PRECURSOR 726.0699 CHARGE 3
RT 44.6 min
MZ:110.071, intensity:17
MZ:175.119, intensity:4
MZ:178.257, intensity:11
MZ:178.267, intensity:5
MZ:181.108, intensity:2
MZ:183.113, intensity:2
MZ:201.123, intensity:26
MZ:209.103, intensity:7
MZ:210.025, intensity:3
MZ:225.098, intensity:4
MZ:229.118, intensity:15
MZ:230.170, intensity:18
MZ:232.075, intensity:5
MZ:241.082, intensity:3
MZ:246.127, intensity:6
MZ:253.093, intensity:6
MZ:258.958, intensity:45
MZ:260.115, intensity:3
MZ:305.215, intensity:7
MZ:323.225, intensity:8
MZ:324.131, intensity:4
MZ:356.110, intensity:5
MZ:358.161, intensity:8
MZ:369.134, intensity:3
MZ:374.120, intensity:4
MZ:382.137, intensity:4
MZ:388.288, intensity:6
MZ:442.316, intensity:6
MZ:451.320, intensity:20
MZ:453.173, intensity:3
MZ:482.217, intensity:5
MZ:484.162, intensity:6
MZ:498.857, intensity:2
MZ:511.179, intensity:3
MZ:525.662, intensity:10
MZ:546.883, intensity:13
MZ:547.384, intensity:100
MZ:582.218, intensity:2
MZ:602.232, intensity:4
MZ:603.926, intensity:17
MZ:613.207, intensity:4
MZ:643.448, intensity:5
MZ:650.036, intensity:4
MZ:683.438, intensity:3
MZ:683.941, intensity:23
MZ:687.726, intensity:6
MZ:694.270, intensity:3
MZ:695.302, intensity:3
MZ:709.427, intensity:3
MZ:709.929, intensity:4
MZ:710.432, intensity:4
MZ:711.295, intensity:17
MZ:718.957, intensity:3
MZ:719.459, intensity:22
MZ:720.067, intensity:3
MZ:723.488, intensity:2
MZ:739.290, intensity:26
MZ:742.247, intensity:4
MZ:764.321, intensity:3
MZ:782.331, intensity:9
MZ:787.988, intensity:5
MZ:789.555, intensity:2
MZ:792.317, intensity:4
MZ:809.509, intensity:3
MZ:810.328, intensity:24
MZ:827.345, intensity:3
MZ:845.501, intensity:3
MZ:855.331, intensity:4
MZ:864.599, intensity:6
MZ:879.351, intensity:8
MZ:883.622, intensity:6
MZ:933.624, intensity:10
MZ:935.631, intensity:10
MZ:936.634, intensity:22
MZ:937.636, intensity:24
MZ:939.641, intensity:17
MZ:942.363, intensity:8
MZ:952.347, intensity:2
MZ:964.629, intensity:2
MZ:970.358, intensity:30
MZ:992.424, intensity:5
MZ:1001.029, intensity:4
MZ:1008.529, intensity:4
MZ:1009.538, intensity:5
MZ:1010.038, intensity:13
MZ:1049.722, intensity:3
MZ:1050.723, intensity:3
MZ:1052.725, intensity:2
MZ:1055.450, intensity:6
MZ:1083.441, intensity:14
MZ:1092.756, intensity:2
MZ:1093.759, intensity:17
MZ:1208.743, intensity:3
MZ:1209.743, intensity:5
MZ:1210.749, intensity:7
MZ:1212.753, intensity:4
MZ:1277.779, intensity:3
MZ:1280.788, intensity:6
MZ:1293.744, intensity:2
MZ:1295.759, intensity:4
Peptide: DLEEDHAC(+57.02)IPIK(+304.21)K(+304.21) (0.99)
Modified residues: carbamidomethylation on C8, a TMTpro tag on K12 and a TMTpro tag on K13; Molecular formula: C83[13C]14H160N20[15N]4O29S; Calculated monoisotopic mass: 2175.1855 Da; Intensity explained: 59%; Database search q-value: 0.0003; Species: Mus musculus; Measured neutral mass: 2175.188 Da; Residues the ladder does not order: none
Matched peaks: [(451.320, "y1"), (883.622, "y2"), (442.316, "y2++"), (498.857, "y3++"), (1093.759, "y4"), (547.384, "y4++"), (603.926, "y5++"), (683.941, "y6++"), (719.459, "y7++"), (787.988, "y8++"), (845.501, "y9++"), (650.036, "y11+++"), (687.726, "y12+++"), (229.118, "b2"), (358.161, "b3"), (602.232, "b5"), (739.290, "b6"), (810.328, "b7"), (970.358, "b8"), (1083.441, "b9"), (792.317, "b7-H2O"), (952.347, "b8-H2O"), (201.123, "a2"), (711.295, "a6"), (782.331, "a7"), (942.363, "a8"), (1055.450, "a9"), (720.067, "p-H2O+++"), (181.108, "int(HA-CO)"), (209.103, "int(HA)"), (225.098, "int(DH-CO)"), (232.075, "int(AC(+57.02))"), (253.093, "int(DH)"), (324.131, "int(DHA)"), (356.110, "int(EED-H2O)"), (369.134, "int(HAC(+57.02))"), (374.120, "int(EED)"), (382.137, "int(EDH)"), (453.173, "int(EDHA)"), (482.217, "int(HAC(+57.02)I)"), (484.162, "int(DHAC(+57.02))"), (511.179, "int(EEDH)"), (643.448, "int(PIK(+304.21))"), (110.071, "Imm-H"), (305.215, "cleaved tag")]

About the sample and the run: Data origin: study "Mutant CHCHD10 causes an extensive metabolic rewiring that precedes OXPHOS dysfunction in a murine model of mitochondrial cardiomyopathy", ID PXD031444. The material is from Mus musculus. Recorded for this sample: material: heart. The protease here was trypsin. Measured on Orbitrap Fusion Lumos (HCD).